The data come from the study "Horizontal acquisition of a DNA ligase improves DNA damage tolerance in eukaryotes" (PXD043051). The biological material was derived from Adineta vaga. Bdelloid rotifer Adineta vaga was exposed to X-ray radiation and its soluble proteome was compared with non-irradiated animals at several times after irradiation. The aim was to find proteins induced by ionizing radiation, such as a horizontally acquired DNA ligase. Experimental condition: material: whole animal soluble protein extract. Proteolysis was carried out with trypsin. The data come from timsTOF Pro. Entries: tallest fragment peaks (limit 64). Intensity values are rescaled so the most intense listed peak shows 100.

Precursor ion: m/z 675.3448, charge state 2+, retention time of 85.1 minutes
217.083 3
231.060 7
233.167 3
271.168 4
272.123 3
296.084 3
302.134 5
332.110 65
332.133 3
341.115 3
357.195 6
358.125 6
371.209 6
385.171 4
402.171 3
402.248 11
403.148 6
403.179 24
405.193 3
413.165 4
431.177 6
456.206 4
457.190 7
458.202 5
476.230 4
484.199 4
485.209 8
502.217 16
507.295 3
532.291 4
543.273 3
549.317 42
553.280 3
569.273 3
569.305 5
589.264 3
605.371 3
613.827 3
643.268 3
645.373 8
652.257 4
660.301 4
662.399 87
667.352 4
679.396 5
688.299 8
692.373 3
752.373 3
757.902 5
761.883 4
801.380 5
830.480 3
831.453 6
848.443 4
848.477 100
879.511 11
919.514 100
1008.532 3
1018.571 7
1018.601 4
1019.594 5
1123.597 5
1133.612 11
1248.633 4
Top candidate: TDDVAWLFNLR
Posterior probability: 0.99
Modified residues: none; Monoisotopic mass: 1348.6776 Da; Share of listed intensity explained: 73%; Backbone bonds with an ion: 8 of 10
Fragment assignments: 217.083 [b2] | 231.060 [internal-DD] | 332.110 [b3] | 357.195 [internal-VAW] | 371.209 [internal-AWL] | 402.248 [y3] | 413.165 [b4-H2O] | 431.177 [b4] | 484.199 [b5-H2O] | 502.217 [b5] | 532.291 [y4-NH3] | 549.317 [y4] | 645.373 [y5-NH3] | 660.301 [a6] | 662.399 [y5] | 688.299 [b6] | 801.380 [b7] | 831.453 [y6-NH3] | 848.477 [y6] | 919.514 [y7] | 1018.571 [y8] | 1133.612 [y9] | 1248.633 [y10]